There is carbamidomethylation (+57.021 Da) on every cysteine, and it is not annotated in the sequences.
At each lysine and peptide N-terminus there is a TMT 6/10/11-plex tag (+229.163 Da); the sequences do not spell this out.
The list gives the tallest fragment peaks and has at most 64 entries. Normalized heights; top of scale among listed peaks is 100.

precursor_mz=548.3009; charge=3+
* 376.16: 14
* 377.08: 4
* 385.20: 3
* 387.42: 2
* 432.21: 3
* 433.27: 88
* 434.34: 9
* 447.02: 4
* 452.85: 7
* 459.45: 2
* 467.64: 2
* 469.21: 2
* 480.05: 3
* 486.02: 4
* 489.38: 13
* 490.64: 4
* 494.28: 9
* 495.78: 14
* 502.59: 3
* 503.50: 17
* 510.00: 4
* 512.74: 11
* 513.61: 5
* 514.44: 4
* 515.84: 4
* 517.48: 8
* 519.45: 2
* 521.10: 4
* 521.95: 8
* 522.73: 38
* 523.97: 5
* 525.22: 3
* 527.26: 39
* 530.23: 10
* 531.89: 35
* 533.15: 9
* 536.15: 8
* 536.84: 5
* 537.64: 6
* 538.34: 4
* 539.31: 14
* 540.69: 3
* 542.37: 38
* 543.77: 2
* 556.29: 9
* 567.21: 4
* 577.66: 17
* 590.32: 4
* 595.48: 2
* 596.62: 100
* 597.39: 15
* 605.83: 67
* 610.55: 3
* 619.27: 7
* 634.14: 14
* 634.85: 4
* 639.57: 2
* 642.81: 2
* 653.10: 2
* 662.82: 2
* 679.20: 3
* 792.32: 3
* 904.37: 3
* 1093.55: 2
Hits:
1) ENGYVTMSVGK (0.99)
PTMs: only the fixed ones
Molecular formula: C66[13C]8H121N15[15N]2O22S
Theoretical neutral mass: 1641.8802 Da
Precursor mass error: +0.4 ppm
Explained intensity: 49%
Bond coverage: 7 of 10
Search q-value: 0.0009
Protein match: Iduronate 2-sulfatase (Ids, Q08890)
Species: Mus musculus
Observed mass: 1641.881 Da
Peak annotations: 596.62 (b9-H2O 2+); 433.27 (y2); 605.83 (b9 2+); 542.37 (p-H2O 3+); 376.16 (y1); 512.74 (b7 2+); 530.23 (b3); 556.29 (b8 2+); 434.34 (y2 13C); 619.27 (y4); 377.08 (y1 13C); 792.32 (b5); 642.81 (y10 2+)

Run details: Sample: Mus musculus. Enzyme: trypsin. How were the ions fragmented? By CID. MS2 resolution: low (0.5 m/z tolerance).